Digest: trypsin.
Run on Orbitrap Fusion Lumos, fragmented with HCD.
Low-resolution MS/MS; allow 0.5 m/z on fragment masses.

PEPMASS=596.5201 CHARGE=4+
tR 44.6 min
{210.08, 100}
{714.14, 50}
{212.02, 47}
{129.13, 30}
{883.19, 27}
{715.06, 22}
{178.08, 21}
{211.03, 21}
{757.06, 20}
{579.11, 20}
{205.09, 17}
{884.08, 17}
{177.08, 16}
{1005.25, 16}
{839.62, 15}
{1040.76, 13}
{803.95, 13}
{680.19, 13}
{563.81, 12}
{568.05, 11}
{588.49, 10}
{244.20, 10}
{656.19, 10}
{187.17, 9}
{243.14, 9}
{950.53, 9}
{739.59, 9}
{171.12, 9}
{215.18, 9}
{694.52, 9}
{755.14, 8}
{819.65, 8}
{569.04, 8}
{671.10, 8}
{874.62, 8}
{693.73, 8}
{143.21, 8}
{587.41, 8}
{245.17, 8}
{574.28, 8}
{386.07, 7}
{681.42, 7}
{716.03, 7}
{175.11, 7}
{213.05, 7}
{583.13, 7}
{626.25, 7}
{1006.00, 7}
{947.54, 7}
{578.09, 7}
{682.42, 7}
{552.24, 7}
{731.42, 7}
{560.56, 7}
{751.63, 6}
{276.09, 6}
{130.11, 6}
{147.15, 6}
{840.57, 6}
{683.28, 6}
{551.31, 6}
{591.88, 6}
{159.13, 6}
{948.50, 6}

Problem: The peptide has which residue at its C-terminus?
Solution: K, lysine.

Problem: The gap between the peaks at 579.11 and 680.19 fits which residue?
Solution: The gap comes to 101.08. The residue that fits is threonine (T), residue mass 101.05.

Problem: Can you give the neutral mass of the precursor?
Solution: The calculation (m/z − 1.00728) × 4 returns 2382.051 Da.

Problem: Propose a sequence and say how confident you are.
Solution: TCVADESAENCDKSLHTLFGDK
Est. probability: 99%

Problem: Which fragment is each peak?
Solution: 883.19 y16^2+ | 579.11 y5 | 205.09 b2 | 177.08 a2 | 1005.25 y18^2+ | 839.62 y15^2+ | 1040.76 y19^2+ | 803.95 y14^2+ | 680.19 y6 | 950.53 b18-18^2+ | 739.59 y13^2+ | 947.54 y17^2+ | 276.09 a3 | 147.15 y1

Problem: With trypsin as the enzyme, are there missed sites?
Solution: 1 in total, after K13.

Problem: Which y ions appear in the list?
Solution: y1, y5, y6, y13, y14, y15, y16, y17, y18 and y19.

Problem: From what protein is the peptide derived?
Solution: Albumin (ALB, P02768), residues 76 to 97.